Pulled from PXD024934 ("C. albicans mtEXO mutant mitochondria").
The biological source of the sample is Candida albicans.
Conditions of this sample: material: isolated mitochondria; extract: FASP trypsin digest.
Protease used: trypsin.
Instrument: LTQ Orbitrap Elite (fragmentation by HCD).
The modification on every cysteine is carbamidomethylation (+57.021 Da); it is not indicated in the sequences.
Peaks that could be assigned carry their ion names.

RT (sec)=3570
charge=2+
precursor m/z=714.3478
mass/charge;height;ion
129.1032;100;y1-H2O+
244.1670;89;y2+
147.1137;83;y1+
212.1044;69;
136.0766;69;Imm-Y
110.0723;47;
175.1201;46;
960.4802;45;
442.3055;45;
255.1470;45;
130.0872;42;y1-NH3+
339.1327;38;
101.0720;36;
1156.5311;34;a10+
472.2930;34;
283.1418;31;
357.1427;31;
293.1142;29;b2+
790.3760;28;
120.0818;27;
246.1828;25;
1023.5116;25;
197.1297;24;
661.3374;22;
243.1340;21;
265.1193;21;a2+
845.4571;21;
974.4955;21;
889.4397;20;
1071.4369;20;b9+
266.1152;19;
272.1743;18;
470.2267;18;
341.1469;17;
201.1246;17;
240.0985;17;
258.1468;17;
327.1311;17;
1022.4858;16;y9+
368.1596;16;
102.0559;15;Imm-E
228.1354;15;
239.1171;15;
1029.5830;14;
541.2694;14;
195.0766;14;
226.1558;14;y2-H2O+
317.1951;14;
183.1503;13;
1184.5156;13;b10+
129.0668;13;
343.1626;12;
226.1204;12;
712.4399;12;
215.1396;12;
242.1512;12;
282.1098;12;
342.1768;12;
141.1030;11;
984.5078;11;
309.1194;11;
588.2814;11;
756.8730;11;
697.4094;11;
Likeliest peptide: YELANTNENLPK with a sodium ion in place of a proton (+21.982 Da) (unlocalised)
Assignment confidence: toss-up, 40%
Precursor neutral mass: 1426.681 Da